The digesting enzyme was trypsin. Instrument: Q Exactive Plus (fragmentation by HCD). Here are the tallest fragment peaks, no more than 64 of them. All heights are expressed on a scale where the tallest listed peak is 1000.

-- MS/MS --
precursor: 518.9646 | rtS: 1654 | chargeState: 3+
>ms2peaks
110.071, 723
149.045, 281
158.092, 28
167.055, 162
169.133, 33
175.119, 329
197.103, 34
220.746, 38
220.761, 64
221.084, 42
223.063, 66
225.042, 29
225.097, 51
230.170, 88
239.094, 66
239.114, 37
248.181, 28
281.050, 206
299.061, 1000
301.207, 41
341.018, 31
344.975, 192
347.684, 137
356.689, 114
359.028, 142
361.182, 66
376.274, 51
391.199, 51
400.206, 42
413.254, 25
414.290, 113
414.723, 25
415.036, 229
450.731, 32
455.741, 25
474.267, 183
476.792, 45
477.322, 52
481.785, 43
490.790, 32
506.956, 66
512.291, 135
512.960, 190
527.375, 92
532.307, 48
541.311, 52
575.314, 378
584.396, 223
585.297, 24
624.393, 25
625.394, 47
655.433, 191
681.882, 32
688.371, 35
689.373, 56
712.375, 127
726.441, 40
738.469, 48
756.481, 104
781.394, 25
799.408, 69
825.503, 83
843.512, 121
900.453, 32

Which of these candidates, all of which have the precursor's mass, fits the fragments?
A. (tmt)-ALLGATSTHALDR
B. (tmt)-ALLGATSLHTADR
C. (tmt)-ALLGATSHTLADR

Best fit: C
In terms of matched b and y ions, the counts are 16 for A, 15 for B and 19 for C.

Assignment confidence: secure, 99%
Matched peaks:
immonium H	110.071
y5	575.314
y1	175.119
b4	584.396
b5	655.433
prec-H2O 3+	512.960
y4	474.267
y6-H2O 2+	347.684
y6	712.375
b7	843.512
y6 2+	356.689
b2	414.290
b6	756.481
b3	527.375
cleaved tag	230.170
b7-H2O	825.503
y7	799.408
y3	361.182
b9 2+	541.311
int(SH)	225.097
y7-H2O 2+	391.199
b9-H2O 2+	532.307
b6-H2O	738.469
b8-H2O 2+	481.785
y7 2+	400.206
b1	301.207
int(HT)	239.114
int(SH-CO)	197.103
b12-H2O 2+	681.882
y8 2+	450.731
b8 2+	490.790
y8	900.453
y1-NH3	158.092
y7-H2O	781.394